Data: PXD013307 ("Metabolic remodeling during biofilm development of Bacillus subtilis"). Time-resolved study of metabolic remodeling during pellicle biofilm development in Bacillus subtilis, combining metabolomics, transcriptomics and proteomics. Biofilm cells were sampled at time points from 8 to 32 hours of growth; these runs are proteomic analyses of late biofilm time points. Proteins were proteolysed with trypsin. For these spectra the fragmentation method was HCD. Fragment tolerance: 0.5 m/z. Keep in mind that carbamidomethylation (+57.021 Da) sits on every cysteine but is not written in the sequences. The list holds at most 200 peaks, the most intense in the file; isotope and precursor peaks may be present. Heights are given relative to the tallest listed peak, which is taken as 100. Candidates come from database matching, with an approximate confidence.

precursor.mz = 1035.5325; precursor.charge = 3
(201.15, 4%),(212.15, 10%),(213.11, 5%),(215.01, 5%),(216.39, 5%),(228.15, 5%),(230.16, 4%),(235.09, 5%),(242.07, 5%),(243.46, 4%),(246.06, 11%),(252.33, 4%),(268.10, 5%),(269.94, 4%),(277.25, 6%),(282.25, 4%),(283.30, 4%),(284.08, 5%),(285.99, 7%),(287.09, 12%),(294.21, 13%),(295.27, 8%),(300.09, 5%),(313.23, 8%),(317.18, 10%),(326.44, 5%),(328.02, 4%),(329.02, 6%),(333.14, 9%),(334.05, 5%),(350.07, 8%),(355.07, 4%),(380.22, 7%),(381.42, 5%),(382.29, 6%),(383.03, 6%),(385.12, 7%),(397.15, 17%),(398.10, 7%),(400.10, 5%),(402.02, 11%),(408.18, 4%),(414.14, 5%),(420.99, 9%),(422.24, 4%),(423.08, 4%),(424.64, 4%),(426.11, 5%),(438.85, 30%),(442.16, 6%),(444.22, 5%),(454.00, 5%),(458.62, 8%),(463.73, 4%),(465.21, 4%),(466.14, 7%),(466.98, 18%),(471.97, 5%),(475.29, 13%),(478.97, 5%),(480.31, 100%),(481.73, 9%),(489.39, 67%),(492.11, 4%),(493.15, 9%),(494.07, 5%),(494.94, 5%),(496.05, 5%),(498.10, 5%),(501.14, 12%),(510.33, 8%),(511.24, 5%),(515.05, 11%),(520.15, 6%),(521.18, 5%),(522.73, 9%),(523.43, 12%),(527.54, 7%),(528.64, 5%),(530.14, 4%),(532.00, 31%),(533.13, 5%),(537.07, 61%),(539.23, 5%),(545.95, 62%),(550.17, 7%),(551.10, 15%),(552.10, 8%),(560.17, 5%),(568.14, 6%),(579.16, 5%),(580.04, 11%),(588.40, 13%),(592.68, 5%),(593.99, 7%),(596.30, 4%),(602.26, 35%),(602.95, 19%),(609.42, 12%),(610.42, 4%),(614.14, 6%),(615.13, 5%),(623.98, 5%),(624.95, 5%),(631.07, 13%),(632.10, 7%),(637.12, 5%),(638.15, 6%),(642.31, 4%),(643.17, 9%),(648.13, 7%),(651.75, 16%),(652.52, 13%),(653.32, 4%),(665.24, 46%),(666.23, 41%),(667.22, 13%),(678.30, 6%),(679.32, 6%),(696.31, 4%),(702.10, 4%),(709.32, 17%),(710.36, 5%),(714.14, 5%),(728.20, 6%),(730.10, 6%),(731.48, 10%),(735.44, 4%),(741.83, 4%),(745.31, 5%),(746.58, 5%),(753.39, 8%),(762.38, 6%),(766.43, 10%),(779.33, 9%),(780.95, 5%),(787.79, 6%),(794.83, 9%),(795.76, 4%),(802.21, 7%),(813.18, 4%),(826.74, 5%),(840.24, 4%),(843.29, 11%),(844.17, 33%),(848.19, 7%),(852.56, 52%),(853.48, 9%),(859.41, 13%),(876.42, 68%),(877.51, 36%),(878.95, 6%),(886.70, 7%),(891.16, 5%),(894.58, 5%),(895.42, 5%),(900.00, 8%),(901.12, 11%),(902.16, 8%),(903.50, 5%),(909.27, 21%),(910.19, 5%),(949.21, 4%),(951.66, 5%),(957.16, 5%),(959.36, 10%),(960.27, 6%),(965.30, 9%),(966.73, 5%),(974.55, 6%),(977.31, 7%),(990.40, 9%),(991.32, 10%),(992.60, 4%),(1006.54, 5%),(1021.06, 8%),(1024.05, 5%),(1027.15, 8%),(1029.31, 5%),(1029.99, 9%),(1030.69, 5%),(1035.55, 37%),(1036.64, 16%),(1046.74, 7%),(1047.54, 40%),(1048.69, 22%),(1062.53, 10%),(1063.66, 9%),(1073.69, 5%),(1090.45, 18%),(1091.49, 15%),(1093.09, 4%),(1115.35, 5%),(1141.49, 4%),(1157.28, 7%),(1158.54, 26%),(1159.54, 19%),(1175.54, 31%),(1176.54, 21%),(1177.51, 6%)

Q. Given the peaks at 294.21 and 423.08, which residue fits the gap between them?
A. The spacing of 128.87 matches glutamate (E), whose residue mass is 129.04.

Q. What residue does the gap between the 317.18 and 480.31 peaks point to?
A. The gap comes to 163.13. The residue that fits is tyrosine (Y), residue mass 163.06.

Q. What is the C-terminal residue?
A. K = lysine.

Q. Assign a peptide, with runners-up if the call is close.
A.
* HREQNPNTLLVDNGDLIQGNPLGEYAVK: very strong, 99%

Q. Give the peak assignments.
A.
ion	m/z
b3^2+	212.15
y2	246.06
b2	294.21
y3	317.18
b5^2+	333.14
b3	423.08
b7^2+ or y8^2+	438.85
y4	480.31
b8^2+	489.39
b9^2+	545.95
y11^2+	588.40
b10^2+	602.26
b11^2+	651.75
b5	665.24
b12^2+	709.32
b13^2+	766.43
y7	779.33
b14^2+	794.83
y16^2+	844.17
b15^2+	852.56
y8-17 or b7-17	859.41
y8	876.42
y8 isotope	877.51
b8-18	959.36
b8-18 isotope	960.27
b8	977.31
y9	990.40
y10	1047.54
y10 isotope	1048.69
a9	1062.53
b9	1090.45
b9 isotope	1091.49
y11-17	1158.54
y11-17 isotope	1159.54
y11	1175.54
y11 isotope	1176.54